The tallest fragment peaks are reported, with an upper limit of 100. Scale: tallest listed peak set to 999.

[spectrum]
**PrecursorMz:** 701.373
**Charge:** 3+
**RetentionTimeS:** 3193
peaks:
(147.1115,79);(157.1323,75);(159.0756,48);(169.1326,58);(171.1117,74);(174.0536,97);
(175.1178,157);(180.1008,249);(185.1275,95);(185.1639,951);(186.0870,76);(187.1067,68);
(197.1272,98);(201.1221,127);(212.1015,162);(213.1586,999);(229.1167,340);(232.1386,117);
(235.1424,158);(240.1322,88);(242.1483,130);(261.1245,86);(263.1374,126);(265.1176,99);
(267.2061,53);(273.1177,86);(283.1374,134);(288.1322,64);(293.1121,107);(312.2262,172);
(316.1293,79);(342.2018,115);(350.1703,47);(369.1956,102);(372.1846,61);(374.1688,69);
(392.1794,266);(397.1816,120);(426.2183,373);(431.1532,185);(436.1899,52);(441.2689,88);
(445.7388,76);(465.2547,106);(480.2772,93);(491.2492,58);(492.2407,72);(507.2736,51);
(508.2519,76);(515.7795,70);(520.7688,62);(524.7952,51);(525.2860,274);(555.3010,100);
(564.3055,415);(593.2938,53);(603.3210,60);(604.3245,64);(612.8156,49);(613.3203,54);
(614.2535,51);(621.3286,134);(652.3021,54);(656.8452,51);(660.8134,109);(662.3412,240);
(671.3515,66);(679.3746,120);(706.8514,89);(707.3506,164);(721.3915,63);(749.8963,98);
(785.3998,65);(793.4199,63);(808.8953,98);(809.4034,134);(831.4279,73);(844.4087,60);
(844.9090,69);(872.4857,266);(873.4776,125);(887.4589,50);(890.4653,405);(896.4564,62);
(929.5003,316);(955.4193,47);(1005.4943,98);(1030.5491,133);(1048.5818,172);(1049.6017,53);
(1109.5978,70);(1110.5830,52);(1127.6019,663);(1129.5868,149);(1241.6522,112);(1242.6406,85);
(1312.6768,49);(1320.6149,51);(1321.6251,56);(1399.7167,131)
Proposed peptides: {"VLVEYVSANPTGPLHVGHGR": "firm, 99%"}
Monoisotopic mass: 2101.1069 Da
Share of listed intensity explained: 65%
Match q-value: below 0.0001
Protein match: Arginine--tRNA ligase (argS, A0A0K2GGE3)
Position in protein: 130-149
Neutral mass: 2101.097 Da
Ions assigned:
175.1178  y1
232.1386  y2
369.1956  y3
426.2183  y4
525.2860  y5
662.3412  y6
872.4857  y8
929.5003  y9
465.2547  y9 2+
1030.5491  y10
515.7795  y10 2+
1127.6019  y11
564.3055  y11 2+
1241.6522  y12
621.3286  y12 2+
1312.6768  y13
656.8452  y13 2+
1399.7167  y14
749.8963  y15 2+
831.4279  y16 2+
213.1586  b2
312.2262  b3
441.2689  b4
604.3245  b5
1109.5978  y11-H2O
1110.5830  y11-NH3
555.3010  y11-H2O 2+
612.8156  y12-NH3 2+
185.1639  a2
159.0756  internal SA
186.0870  internal AN
187.1067  internal VS
201.1221  internal VE-CO
212.1015  internal NP
229.1167  internal VE
235.1424  internal YV-CO
263.1374  internal YV
265.1176  internal EY-CO
273.1177  internal SAN
283.1374  internal ANP
293.1121  internal EY
342.2018  internal LVE
350.1703  internal YVS
372.1846  internal VSAN
374.1688  internal VEY-H2O
392.1794  internal VEY
491.2492  internal VEYV
603.3210  internal PTGPLH
613.3203  y12-NH3 2+ isotope

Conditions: The sample is from Nitrospira moscoviensis. Conditions of this sample: run type: fraction series; strain: M-1; genome: NZ_CP011801.1; material: cells; medium: NOB mineral salts medium with nitrite; setting: membrane bioreactor, steady state; extract: soluble protein fraction, high pH reversed-phase fractionated; fraction: high pH fraction 6. The proteins had been digested by trypsin. Data acquired on Q Exactive.